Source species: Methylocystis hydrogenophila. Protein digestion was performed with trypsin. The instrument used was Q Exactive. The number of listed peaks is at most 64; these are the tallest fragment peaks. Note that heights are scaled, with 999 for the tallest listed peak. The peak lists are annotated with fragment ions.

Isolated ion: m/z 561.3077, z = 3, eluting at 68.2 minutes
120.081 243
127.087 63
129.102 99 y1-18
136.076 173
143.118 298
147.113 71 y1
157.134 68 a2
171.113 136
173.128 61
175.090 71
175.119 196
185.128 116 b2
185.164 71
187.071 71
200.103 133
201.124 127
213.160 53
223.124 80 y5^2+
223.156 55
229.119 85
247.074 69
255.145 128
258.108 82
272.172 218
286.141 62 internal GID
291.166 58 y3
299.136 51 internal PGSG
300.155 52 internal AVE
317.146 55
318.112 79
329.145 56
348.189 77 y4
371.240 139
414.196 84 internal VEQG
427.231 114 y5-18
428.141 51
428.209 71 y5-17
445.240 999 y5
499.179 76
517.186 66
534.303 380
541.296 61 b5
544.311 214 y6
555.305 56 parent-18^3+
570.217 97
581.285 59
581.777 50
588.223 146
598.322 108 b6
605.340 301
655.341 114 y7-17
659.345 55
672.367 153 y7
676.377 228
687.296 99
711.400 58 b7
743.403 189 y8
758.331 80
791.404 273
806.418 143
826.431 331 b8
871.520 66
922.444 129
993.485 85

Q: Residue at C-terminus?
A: That is lysine (K).

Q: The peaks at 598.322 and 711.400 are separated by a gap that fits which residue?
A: Subtraction gives 113.078, which matches the residue mass of leucine or isoleucine (L/I) (113.084).

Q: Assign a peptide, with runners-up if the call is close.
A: IAVEQGIDIAQVPGSGK [99%]